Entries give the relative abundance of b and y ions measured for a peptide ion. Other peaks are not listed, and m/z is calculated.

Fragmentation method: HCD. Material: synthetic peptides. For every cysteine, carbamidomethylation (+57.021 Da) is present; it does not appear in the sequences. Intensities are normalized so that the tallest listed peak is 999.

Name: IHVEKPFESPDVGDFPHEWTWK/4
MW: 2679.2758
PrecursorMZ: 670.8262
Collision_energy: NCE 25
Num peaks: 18
147.113 91 y1
251.150 908 b2
350.219 182 b3
443.714 91 y6^2+
492.240 272 y7^2+
534.280 182 b9^2+
538.584 182 y13^3+
565.775 454 y8^2+
640.320 182 b11^2+
701.333 182 y11^2+
734.681 91 y18^3+
775.878 454 b14^2+
777.695 182 y19^3+
807.373 454 y13^2+
810.718 999 y20^3+
850.889 182 y14^2+
983.473 182 y7
1037.471 272 y17^2+

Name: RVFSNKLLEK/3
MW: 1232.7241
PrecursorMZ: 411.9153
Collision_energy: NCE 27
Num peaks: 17
147.113 749 y1
256.177 270 b2
276.155 320 y2
315.713 170 y5^2+
366.711 60 b6^2+
372.734 70 y6^2+
389.239 749 y3
403.245 689 b3
423.253 360 b7^2+
479.795 200 b8^2+
490.277 500 b4
502.324 999 y4
544.317 170 b9^2+
604.320 639 b5
630.419 230 y5
732.415 450 b6
744.461 90 y6

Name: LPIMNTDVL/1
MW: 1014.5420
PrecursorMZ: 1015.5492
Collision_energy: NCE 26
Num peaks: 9
211.144 120 b2
324.228 120 b3
455.269 220 b4
569.312 320 b5
670.359 310 b6
692.328 150 y6
785.386 999 b7
884.455 919 b8
902.465 220 y8

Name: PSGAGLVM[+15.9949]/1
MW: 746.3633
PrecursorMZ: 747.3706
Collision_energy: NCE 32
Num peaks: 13
166.053 250 y1
185.092 50 b2
242.114 150 b3
265.122 430 y2
313.151 290 b4
370.172 340 b5
378.206 40 y3
435.227 80 y4
483.256 999 b6
506.264 30 y5
563.286 80 y6
582.325 440 b7
650.318 40 y7

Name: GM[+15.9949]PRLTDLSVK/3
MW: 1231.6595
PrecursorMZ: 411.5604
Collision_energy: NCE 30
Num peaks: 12
147.113 280 y1
205.064 140 b2
246.181 90 y2
333.213 70 y3
446.297 140 y4
458.218 10 b4
466.282 10 y8^2+
514.809 999 y9^2+
561.324 40 y5
662.372 20 y6
775.456 20 y7
787.377 20 b7

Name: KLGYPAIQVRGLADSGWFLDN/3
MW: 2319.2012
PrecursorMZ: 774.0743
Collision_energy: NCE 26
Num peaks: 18
133.061 280 y1
242.186 20 b2
248.088 300 y2
361.172 130 y3
462.271 50 b4
508.240 100 y4
563.840 40 b10^2+
630.361 20 b6
648.893 50 b12^2+
684.411 80 b13^2+
741.925 110 b14^2+
785.441 90 b15^2+
813.952 400 b16^2+
906.991 999 b17^2+
980.526 789 b18^2+
1037.068 360 b19^2+
1040.018 30 y19^2+
1094.581 230 b20^2+

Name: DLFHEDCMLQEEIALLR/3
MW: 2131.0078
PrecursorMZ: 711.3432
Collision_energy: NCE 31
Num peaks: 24
175.119 210 y1
229.118 60 b2
288.203 200 y2
293.208 20 y5^2+
401.287 270 y3
459.177 110 b7^2+
472.324 649 y4
513.246 80 b4
524.697 30 b8^2+
581.239 60 b9^2+
585.408 569 y5
642.288 110 b5
645.268 80 b10^2+
709.789 120 b11^2+
714.451 599 y6
757.315 120 b6
843.493 999 y7
917.346 699 b7
971.552 709 y8
1048.386 909 b8
1084.636 130 y9
1161.470 350 b9
1289.529 80 b10
1547.614 20 b12

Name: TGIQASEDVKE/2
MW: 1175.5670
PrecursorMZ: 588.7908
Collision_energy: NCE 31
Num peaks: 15
148.060 300 y1
159.076 450 b2
272.160 410 b3
276.155 999 y2
375.224 480 y3
400.219 150 b4
471.256 90 b5
490.251 220 y4
619.293 110 y5
706.325 460 y6
777.362 869 y7
802.358 120 b8
901.426 70 b9
905.421 450 y8
1075.527 90 y10

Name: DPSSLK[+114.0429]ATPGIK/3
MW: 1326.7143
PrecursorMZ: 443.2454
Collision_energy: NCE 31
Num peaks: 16
147.113 280 y1
207.639 110 y4^2+
213.087 190 b2
260.197 70 y2
300.119 80 b3
317.218 110 y3
371.690 30 b6^2+
387.151 90 b4
414.271 999 y4
414.751 120 y7^2+
471.293 90 y8^2+
500.235 110 b5
515.319 320 y5
558.325 100 y10^2+
586.356 579 y6
828.494 80 y7

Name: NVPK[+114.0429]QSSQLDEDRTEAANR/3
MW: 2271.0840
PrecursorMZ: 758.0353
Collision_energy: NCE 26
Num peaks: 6
214.119 125 b2
531.252 25 y9^2+
796.369 50 y14^2+
860.398 100 y15^2+
981.467 25 y16^2+
1029.994 999 y17^2+

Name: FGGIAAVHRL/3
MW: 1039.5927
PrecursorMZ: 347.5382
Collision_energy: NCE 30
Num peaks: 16
132.102 10 y1
205.097 100 b2
213.135 120 y3^2+
262.119 50 b3
262.669 100 y4^2+
288.203 130 y2
298.187 160 y5^2+
333.706 250 y6^2+
390.248 20 y7^2+
418.759 20 y8^2+
425.262 629 y3
447.269 40 y9^2+
524.330 480 y4
595.367 709 y5
666.405 999 y6
779.489 20 y7

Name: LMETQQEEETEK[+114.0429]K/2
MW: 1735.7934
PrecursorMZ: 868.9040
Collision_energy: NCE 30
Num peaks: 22
147.113 250 y1
245.132 999 b2
374.174 470 b3
389.251 759 y2
475.222 220 b4
518.293 300 y3
567.767 40 y8^2+
603.281 150 b5
619.341 490 y4
631.797 40 y9^2+
682.320 260 y10^2+
731.339 150 b6
746.842 180 y11^2+
748.384 410 y5
812.362 210 y12^2+
860.382 430 b7
877.426 669 y6
1006.469 919 y7
1134.527 839 y8
1262.586 300 y9
1363.634 470 y10
1492.676 290 y11

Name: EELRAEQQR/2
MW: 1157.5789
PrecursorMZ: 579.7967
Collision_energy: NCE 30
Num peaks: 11
175.119 170 y1
259.092 70 b2
431.236 110 y3
450.754 999 y7^2+
515.275 250 y8^2+
528.278 50 b4
560.279 50 y4
631.316 170 y5
728.357 80 b6
856.416 50 b7
984.474 70 b8

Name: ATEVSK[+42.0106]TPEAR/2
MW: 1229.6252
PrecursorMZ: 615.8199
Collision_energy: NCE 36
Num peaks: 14
173.092 130 b2
175.119 110 y1
246.156 120 y2
302.135 150 b3
375.199 20 y3
401.203 30 b4
415.722 10 y7^2+
472.251 500 y4
488.235 10 b5
573.299 380 y5
743.405 260 y6
830.437 999 y7
929.505 340 y8
1058.548 150 y9